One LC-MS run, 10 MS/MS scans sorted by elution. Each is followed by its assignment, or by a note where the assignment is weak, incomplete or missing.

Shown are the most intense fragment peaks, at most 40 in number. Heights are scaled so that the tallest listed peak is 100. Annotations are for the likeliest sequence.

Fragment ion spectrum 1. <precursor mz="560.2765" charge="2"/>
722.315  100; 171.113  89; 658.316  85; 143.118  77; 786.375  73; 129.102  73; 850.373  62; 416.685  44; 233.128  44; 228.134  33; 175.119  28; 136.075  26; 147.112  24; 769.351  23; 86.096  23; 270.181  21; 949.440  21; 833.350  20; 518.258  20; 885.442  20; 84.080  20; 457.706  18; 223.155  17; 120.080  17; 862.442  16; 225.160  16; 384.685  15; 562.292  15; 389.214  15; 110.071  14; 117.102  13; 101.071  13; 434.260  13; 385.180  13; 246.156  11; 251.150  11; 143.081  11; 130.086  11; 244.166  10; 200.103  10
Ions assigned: y(1) at 175.119, y(2) at 246.156, y(3) at 389.214, y(4) at 518.258, y(6) at 722.315, y(7) at 850.373, y(8) at 949.440, b(2) at 171.113, b(3) at 270.181, y(6)-CH4SO at 658.316, y(7)-CH4SO at 786.375, y(7)-NH3 at 833.350, y(7)-H2O 2+ at 416.685, y(8)-CH4SO at 885.442, a(2) at 143.118, internal-VQ at 228.134, imm L/I at 86.096, imm Q at 101.071
Plausible peptides:
- GLVQGM(+15.99)EE(+14.02)AR (prob. 85%)

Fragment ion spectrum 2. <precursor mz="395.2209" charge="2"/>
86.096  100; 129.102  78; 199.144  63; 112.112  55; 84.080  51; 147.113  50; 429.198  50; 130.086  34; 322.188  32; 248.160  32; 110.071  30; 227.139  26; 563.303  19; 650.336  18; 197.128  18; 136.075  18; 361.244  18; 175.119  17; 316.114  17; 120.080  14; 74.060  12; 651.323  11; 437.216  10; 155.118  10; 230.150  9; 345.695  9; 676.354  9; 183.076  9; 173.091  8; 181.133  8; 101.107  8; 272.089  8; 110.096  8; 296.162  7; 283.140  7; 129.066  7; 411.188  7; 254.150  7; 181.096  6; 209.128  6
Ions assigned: y(1) at 147.113, y(2) at 248.160, y(3) at 361.244, y(5) at 563.303, y(6) at 650.336, b(2) at 227.139, b(4) at 429.198, y(1)-H2O at 129.102, y(1)-NH3 at 130.086, y(2)-H2O at 230.150, b(2)-H2O at 209.128, b(3)-H2O at 296.162, b(4)-H2O at 411.188, a(1) at 112.112, a(2) at 199.144, imm T at 74.060, imm K-NH3 at 84.080, imm L/I at 86.096, imm K at 101.107
Plausible peptides:
- (+26.02)-ISSDLTK (prob. 70%)
- (+26.02)-LSSDLTK (prob. 20%)
Mass alone cannot separate the I and L versions.

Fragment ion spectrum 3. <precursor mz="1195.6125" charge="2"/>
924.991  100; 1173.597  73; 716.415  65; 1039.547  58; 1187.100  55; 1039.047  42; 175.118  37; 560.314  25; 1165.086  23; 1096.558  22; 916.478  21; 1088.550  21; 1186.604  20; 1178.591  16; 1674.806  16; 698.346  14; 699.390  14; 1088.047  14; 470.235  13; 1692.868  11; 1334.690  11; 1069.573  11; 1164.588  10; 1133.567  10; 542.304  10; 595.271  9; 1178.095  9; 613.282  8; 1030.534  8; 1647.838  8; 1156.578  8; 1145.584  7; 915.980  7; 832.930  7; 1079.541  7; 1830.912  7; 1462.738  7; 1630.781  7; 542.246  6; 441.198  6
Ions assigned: nothing assigned
Plausible peptides: unknown

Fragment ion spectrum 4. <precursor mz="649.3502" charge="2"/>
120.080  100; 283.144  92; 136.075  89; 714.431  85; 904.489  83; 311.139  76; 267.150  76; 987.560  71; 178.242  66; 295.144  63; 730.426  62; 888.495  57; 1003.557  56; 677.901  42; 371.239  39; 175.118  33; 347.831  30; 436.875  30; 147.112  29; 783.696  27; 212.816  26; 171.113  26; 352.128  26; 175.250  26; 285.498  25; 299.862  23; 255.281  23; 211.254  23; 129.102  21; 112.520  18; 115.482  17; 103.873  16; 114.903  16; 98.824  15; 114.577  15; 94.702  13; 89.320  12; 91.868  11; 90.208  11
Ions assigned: y(1) at 175.118, y(3) at 371.239, y(6) at 730.426, y(8) at 904.489, y(9) at 1003.557, b(2) at 295.144, a(2) at 267.150, imm F at 120.080
Plausible peptides:
- FFVSSP(+15.99)FVPVR (prob. 65%)

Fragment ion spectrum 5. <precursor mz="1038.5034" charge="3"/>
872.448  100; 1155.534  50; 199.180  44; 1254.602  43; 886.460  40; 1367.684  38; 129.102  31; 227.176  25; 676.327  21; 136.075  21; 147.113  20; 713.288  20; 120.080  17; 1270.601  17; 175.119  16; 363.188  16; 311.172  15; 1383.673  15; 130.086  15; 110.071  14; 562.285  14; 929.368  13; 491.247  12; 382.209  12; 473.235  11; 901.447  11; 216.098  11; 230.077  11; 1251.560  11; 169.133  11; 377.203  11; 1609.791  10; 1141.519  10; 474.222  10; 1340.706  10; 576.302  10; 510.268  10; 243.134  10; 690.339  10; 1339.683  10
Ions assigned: y(1) at 147.113, y(3) at 363.188, y(4) at 491.247, b(2) at 227.176, b(9) at 1155.534, b(10) at 1254.602, b(11) at 1367.684, y(1)-H2O at 129.102, y(1)-NH3 at 130.086, y(4)-H2O at 473.235, y(4)-NH3 at 474.222, a(2) at 199.180, a(11) at 1339.683, imm Y at 136.075
Plausible peptides:
- IITDYRDYDVLIEGNTDN(+0.98)VPINSQSEK picked at isotope +1 (prob. 35%)
- IITDYRDYDVLIEGN(+0.98)TDNVPINSQSEK picked at isotope +1 (prob. 35%)
- IITDYRDYDVLIEGNTDNVPIN(+0.98)SQSEK picked at isotope +1 (prob. 15%)

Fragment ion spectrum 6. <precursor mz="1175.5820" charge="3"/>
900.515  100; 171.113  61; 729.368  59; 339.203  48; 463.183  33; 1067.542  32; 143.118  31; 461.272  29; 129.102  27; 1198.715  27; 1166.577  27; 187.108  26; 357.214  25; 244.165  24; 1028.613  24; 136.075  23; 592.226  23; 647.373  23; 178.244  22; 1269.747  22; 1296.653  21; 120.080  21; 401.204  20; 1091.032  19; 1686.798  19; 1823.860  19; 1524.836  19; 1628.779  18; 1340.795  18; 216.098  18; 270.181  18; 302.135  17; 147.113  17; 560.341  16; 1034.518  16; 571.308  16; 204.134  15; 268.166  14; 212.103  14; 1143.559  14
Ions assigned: y(1) at 147.113, y(2) at 204.134, y(14) at 1686.798, y(15) at 1823.860, y(18) 2+ at 1091.032, b(2) at 171.113, b(3) at 270.181, b(4) at 357.214, b(6) at 571.308, y(1)-H2O at 129.102, y(2)-NH3 at 187.108, b(4)-H2O at 339.203, a(2) at 143.118, internal-SVD at 302.135, internal-VSVD at 401.204, internal-DVTM(+15.99) at 463.183, imm F at 120.080
Plausible peptides:
- AVVSVDVTM(+15.99)QALNPFIHSIDIVC(+57.02)HDW(+15.99)QNVGK (prob. 30%)

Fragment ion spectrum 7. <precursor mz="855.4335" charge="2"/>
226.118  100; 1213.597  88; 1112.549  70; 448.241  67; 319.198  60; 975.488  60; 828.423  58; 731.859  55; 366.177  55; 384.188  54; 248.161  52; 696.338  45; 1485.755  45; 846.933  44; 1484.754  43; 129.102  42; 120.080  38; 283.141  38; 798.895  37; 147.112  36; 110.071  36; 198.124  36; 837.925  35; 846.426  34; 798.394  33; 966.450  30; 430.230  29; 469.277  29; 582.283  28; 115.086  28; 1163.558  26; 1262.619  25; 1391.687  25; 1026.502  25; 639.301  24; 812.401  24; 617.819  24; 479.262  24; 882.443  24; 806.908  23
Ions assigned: y(1) at 147.112, y(2) at 248.161, y(3) at 319.198, y(4) at 448.241, y(8) at 828.423, y(9) at 975.488, y(10) at 1112.549, y(11) at 1213.597, y(14) at 1484.754, y(15) 2+ at 806.908, b(2) at 226.118, b(3) at 283.141, b(4) at 384.188, b(8) at 882.443, b(10) at 1026.502, b(11) at 1163.558, b(11) 2+ at 582.283, b(12) at 1262.619, b(13) 2+ at 696.338, b(14) 2+ at 731.859, y(1)-H2O at 129.102, y(4)-H2O at 430.230, y(15)-NH3 2+ at 798.394, b(4)-H2O at 366.177, b(5)-H2O at 479.262, a(2) at 198.124, precursor-H2O 2+ at 846.426, imm H at 110.071, imm F at 120.080, y(15)-NH3 2+ 13C at 798.895, precursor-H2O 2+ 13C at 846.933, y(14) 13C at 1485.755
Plausible peptides:
- PQGTITHFGSHVEATK (prob. 99%)

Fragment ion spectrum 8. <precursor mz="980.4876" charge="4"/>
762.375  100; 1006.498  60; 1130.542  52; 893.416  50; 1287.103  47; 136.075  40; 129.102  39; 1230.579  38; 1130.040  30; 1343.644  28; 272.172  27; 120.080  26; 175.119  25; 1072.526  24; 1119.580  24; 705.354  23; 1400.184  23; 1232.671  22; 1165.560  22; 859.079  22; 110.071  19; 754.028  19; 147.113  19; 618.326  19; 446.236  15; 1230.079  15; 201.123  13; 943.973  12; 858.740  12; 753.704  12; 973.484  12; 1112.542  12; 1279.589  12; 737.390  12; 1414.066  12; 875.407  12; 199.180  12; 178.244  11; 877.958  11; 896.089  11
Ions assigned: y(1) at 175.119, y(4) at 446.236, y(6) at 618.326, y(7) at 705.354, y(8) at 762.375, y(9) at 893.416, y(10) at 1006.498, y(11) at 1119.580, y(12) at 1232.671, b(12) 2+ at 737.390, b(15) 2+ at 943.973, b(18) 2+ at 1072.526, b(19) 2+ at 1130.040, b(20) 2+ at 1165.560, b(21) 2+ at 1230.079, b(22) 2+ at 1287.103, b(23) 2+ at 1343.644, b(24) 2+ at 1400.184, y(9)-H2O at 875.407, imm H at 110.071, imm F at 120.080, imm Y at 136.075, b(19) 2+ 13C at 1130.542, b(21) 2+ 13C at 1230.579
Plausible peptides:
- IKDITGREYHLFSYYGAEDAENIIILMGSATEAAR picked at isotope +1 (prob. 90%)

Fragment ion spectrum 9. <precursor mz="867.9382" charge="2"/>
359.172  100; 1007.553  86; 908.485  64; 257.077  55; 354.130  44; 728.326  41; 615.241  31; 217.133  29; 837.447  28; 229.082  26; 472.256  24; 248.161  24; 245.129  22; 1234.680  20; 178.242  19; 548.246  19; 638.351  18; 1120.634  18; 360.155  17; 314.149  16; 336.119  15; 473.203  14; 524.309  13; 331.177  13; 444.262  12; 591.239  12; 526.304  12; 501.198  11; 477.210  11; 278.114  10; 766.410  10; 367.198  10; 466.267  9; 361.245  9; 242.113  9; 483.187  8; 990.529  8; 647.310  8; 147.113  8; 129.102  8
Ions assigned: y(1) at 147.113, y(2) at 248.161, y(3) at 361.245, y(4) at 524.309, y(5) at 638.351, y(6) at 766.410, y(7) at 837.447, y(8) at 908.485, y(9) at 1007.553, y(10) at 1120.634, y(11) at 1234.680, b(2) at 257.077, b(3) at 354.130, b(4) at 501.198, b(5) at 615.241, b(6) at 728.326, y(1)-H2O at 129.102, y(9)-NH3 at 990.529, b(3)-H2O at 336.119, b(4)-H2O at 483.187, a(2) at 229.082, a(4) at 473.203, internal-PF-CO at 217.133, internal-PF at 245.129, internal-NY at 278.114, internal-AQN at 314.149, internal-PFN at 359.172, internal-DPF at 360.155, internal-PFNI at 472.256, internal-AQNY at 477.210
Plausible peptides:
- (+26.02)-DDPFNIVAAQNYITK (prob. 90%)

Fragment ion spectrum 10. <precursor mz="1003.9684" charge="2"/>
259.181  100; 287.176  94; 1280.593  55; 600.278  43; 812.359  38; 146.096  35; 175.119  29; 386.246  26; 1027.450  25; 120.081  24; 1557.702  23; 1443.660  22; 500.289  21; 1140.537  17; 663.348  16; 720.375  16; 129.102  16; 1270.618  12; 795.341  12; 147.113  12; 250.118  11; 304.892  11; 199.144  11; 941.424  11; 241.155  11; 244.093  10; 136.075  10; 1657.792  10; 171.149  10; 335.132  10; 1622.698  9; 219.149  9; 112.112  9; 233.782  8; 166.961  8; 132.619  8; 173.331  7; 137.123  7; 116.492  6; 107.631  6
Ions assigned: y(1) at 175.119, y(4) at 600.278, y(6) at 812.359, y(8) at 1027.450, y(9) at 1140.537, b(2) at 287.176, b(3) at 386.246, b(4) at 500.289, b(5) at 663.348, b(6) at 720.375, y(6)-NH3 at 795.341, y(11)-CH4SO at 1280.593, y(12)-CH4SO at 1443.660, y(13)-CH4SO at 1557.702, a(1) at 112.112, a(2) at 259.181, imm F at 120.081, imm Y at 136.075
Plausible peptides:
- (+26.02)-LFVNYGM(+15.99)LSQPDFYDR (prob. 90%)

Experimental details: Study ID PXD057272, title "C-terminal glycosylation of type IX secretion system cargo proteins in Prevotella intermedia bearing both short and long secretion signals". The sample originates from Prevotella intermedia ATCC 25611 = DSM 20706. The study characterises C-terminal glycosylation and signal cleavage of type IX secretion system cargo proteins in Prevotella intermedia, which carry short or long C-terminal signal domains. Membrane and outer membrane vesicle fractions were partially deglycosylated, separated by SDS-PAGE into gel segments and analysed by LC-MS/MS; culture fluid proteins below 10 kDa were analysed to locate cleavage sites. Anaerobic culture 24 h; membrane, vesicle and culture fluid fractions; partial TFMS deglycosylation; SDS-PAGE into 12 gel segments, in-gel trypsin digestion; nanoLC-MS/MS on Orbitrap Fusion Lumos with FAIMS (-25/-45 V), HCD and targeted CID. The proteins were cleaved with trypsin. These spectra were measured on Orbitrap Fusion Lumos.